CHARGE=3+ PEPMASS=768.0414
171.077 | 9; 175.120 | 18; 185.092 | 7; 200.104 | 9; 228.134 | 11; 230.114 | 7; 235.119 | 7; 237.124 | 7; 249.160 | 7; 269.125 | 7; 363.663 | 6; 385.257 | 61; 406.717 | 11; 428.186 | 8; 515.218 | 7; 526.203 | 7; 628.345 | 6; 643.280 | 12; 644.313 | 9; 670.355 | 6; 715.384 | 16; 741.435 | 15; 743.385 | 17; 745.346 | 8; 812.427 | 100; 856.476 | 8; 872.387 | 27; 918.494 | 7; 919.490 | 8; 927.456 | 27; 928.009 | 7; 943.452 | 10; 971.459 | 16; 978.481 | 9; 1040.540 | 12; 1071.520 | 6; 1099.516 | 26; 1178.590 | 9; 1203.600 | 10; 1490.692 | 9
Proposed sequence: DRNEQTQVQYLDPSQDPLR, probability 99%
Chemical formula: C96H152N30O36
Error: +1.7 ppm
Intensity explained: 71%
Bond coverage: 12 of 18
Protein match: non-specific serine/threonine protein kinase (OGH68_13540, A0ABY6I5Y5)
Residues: 384-402
Order not fixed by the main ion series: D1-E4, T6-Q7, Q15-D16, P17-L18
Fragment annotation:
171.077 | 9 (?); 175.120 | 18 (y1); 185.092 | 7 (int(PS)); 200.104 | 9 (?); 228.134 | 11 (int(QV)); 230.114 | 7 (int(QT)); 235.119 | 7 (?); 237.124 | 7 (?); 249.160 | 7 (?); 269.125 | 7 (?); 363.663 | 6 (b6-18^2); 385.257 | 61 (y3); 406.717 | 11 (y7^2); 428.186 | 8 (b7-17^2); 515.218 | 7 (b4); 526.203 | 7 (?); 628.345 | 6 (y5); 643.280 | 12 (b5); 644.313 | 9 (?); 670.355 | 6 (?); 715.384 | 16 (y6); 741.435 | 15 (?); 743.385 | 17 (?); 745.346 | 8 (?); 812.427 | 100 (y7); 856.476 | 8 (?); 872.387 | 27 (b7); 918.494 | 7 (?); 919.490 | 8 (?); 927.456 | 27 (y8); 928.009 | 7 (?); 943.452 | 10 (?); 971.459 | 16 (b8); 978.481 | 9 (?); 1040.540 | 12 (y9); 1071.520 | 6 (a9); 1099.516 | 26 (b9); 1178.590 | 9 (?); 1203.600 | 10 (y10); 1490.692 | 9 (b12)

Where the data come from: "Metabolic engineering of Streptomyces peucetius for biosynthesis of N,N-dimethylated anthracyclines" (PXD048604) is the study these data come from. The sample originates from Streptomyces peucetius subsp. caesius. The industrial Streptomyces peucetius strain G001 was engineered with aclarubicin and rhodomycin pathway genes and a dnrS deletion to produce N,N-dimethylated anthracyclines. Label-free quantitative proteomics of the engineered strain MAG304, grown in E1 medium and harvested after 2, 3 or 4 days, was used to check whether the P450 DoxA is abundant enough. Peptides were generated by digestion with trypsin. How were the spectra acquired? On Q Exactive HF, using HCD.